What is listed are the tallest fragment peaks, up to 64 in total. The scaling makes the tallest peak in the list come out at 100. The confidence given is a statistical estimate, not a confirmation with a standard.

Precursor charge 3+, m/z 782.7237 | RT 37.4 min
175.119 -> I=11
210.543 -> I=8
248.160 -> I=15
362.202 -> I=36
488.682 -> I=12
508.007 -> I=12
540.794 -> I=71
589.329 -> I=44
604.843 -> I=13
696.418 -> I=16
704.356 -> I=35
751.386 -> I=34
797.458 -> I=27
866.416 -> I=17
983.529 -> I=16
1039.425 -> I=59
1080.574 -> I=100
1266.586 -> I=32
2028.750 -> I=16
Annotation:
ion	m/z
y1	175.119
y6	696.418
y7	797.458
y9	983.529
y10	1080.574
y10++	540.794
y11++	604.843
b8	1039.425
b10	1266.586
Candidates:
#1 VWDDHDRDVKPGETGHLLTR (confidence 90%)
Mods: none
Elemental formula: C101H156N32O33
Calculated mass: 2345.1513 Da
Bonds covered: 7 of 19
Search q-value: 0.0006
Protein: 2,3-dihydroxybenzoate-AMP ligase (dhbE, P40871)
Protein positions: 365-384
Protein's organism: Bacillus subtilis
Neutral mass: 2345.149 Da

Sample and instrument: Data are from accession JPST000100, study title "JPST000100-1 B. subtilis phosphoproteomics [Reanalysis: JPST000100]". The sample comes from Bacillus subtilis. The sample: extract: phosphopeptide enrichment. Protein cleavage by trypsin. The instrument was TripleTOF 5600.